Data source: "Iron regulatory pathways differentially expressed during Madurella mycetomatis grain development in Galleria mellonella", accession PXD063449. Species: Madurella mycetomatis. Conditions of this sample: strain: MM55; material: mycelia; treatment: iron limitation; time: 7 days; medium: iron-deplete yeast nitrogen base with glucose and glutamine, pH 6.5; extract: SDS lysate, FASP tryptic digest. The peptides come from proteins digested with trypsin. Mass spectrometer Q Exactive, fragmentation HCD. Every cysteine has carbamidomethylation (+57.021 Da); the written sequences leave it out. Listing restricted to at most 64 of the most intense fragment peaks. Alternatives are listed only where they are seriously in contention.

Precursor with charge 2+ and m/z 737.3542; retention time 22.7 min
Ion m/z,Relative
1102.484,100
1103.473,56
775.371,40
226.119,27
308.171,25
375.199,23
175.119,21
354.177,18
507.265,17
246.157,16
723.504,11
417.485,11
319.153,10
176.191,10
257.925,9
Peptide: DKKPDDWVDEAR
Reliability: high, 90%
Precursor error: +2.9 ppm; Share of listed intensity explained: 58%; Protein: Calnexin (MMYC01_207645, A0A175VV02); Residues the ladder does not order: D1-K3, P4-D6, W7-D9
What each peak is:
mz,ion
175.119,y_1
226.119,b_2-H2O
246.157,y_2
375.199,y_3
775.371,y_6
1102.484,y_9